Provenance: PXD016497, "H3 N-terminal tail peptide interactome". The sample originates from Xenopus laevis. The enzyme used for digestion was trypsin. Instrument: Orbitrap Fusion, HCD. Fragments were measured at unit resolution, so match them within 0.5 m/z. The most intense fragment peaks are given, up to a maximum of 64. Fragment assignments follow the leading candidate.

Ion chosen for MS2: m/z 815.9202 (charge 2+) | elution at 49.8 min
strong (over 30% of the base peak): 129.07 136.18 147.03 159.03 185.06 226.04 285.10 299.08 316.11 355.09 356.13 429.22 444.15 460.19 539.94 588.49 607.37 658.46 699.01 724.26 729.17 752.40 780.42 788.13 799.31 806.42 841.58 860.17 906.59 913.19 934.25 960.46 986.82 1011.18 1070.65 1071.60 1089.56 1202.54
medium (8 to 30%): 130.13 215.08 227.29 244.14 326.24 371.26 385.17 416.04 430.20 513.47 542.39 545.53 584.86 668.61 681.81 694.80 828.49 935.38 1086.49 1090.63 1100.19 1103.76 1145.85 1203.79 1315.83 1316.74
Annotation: {"147.03": "y1 +K", "460.19": "y4 +EAL", "588.49": "y5 +K", "960.46": "y9", "1089.56": "y10 +E", "545.53": "y10^2", "1202.54": "y11 +I", "1315.83": "y12 +L", "658.46": "y12^2", "316.11": "b2 +WE", "429.22": "b3 +L", "542.39": "b4 +I", "129.07": "y1-H2O", "430.20": "b3 iso1", "1090.63": "y10 iso1", "1316.74": "y12 iso1"}
Suggested sequence: WELIEGDAEKEALK
Probability correct: 99%
Next best: none
PTMs: none
Formula: C73H115N17O25
Calculated monoisotopic mass: 1629.8250 Da
Order not fixed by the main ion series: W1-E2, G6-E9, E11-L13